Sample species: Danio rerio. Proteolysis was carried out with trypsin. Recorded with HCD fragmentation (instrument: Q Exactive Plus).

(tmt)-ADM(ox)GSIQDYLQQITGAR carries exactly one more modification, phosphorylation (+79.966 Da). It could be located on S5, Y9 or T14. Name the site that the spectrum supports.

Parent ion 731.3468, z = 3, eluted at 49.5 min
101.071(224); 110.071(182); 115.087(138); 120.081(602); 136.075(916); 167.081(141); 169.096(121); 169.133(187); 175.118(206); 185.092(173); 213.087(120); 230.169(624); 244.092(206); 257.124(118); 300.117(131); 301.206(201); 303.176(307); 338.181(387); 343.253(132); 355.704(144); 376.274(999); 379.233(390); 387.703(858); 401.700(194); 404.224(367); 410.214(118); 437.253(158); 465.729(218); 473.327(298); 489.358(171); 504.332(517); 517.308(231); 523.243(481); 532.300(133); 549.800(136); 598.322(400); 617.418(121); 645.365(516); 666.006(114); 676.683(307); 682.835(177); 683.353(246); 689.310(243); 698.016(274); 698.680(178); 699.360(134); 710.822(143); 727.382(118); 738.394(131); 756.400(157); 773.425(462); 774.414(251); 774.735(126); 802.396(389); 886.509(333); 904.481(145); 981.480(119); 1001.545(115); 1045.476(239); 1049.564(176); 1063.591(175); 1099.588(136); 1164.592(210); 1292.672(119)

Site = S5; peptide = (tmt)-ADM(ox)GS(ph)IQDYLQQITGAR. y9 at 1049.564 and y10 at 1164.592 will fit S5 but will not fit Y9. Take y4 at 404.224, y6 at 645.365 and y7 at 773.425: this evidence fits S5 and not T14.

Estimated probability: 0.99
Peaks accounted for: 136.08 is immonium Y, 230.17 is cleaved tag, 645.37 is y6, 773.43 is y7, 802.40 is b6-H3PO4, 404.22 is y4, 886.51 is y8, 303.18 is y3, 689.31 is b5-H3PO4, 1045.48 is b8-H3PO4, 517.31 is y5, 101.07 is immonium Q, 1164.59 is y10, 175.12 is y1, 301.21 is b1, 698.68 is precursor-H3PO4+++, 1049.56 is y9, 756.40 is y7-NH3